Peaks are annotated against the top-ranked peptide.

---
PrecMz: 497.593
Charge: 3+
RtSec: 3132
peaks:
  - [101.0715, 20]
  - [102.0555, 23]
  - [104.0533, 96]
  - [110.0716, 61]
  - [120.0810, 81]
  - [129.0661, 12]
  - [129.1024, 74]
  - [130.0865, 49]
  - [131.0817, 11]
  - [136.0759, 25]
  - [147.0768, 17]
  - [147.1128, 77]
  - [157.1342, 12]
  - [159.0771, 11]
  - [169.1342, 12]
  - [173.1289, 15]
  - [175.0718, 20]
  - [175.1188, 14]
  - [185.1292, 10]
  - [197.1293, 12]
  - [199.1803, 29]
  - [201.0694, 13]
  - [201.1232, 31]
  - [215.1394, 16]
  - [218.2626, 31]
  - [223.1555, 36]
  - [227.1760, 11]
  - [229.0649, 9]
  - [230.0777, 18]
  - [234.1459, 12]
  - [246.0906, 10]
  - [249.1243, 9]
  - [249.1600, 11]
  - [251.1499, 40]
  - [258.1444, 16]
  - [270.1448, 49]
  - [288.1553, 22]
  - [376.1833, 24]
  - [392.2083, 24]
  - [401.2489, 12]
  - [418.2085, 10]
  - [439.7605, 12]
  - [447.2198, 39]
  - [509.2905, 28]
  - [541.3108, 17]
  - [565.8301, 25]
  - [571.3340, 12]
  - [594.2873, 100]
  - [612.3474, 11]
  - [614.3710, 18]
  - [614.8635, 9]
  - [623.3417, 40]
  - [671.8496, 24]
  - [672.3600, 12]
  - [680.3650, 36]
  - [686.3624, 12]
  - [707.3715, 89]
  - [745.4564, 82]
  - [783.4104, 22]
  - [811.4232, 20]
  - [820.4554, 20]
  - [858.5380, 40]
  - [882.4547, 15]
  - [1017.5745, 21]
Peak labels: 101.0715 [imm(Q)], 102.0555 [imm(E)], 104.0533 [imm(M)], 129.1024 [y1-18], 130.0865 [y1-17], 147.1128 [y1], 229.0649 [b2-17], 246.0906 [b2], 258.1444 [y2-17], 401.2489 [y7^2], 509.2905 [y9^2], 565.8301 [y10^2], 623.3417 [y11^2], 671.8496 [y12-17^2], 680.3650 [y12^2], 1017.5745 [y9]
Potential peptides:
- MNDLSEIRSVAQK (0.99)
Molecular formula: C61H107N19O22S
Calculated monoisotopic mass: 1489.7559 Da
Share of listed intensity explained: 31%
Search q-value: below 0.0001
Species: Mus musculus
Measured neutral mass: 1489.757 Da
Stretches of unproven order: S5-E6, I7-Q12
Looks chimeric with: SSIIFAGGDK, 2+, precursor 497.76. Ions: 175.0718 [b2], 288.1553 [b3], 376.1833 [y4], 447.2198 [y5], 594.2873 [y6], 707.3715 [y7], 820.4554 [y8]

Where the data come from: The biological material was derived from Mus musculus. Experimental condition: strain: C57BL/10J; extract: SDS lysate, MED FASP LysC and trypsin digest. Digestion was done with trypsin. Instrument used: Q Exactive HF. Fragmentation used: HCD.